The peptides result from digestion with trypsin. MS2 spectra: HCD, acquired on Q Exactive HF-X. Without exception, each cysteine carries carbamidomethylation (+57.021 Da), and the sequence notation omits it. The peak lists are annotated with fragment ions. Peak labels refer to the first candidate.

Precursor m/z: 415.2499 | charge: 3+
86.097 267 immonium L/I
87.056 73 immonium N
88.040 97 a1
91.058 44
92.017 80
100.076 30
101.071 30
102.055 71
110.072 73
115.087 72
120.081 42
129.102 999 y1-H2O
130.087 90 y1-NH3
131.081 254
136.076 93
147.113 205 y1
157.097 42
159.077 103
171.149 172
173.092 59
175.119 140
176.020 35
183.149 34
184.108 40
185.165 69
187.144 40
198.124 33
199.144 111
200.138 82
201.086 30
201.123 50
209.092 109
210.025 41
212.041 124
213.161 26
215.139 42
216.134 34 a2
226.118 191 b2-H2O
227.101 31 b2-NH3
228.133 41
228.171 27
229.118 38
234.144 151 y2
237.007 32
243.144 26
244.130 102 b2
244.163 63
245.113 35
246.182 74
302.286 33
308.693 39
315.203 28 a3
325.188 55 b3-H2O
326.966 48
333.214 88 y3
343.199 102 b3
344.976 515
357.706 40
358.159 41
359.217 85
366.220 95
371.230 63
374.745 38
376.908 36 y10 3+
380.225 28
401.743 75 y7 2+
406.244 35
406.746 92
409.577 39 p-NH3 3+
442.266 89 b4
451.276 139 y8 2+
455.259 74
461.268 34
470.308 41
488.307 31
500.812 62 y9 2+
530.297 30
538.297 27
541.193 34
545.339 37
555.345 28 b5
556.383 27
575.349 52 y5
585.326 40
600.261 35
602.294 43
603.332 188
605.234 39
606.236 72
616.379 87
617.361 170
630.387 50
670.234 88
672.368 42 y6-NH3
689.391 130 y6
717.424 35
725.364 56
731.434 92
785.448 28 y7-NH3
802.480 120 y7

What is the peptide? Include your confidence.
DKVVLNNKVSK
Chance of being right: 99%
Runners-up: none found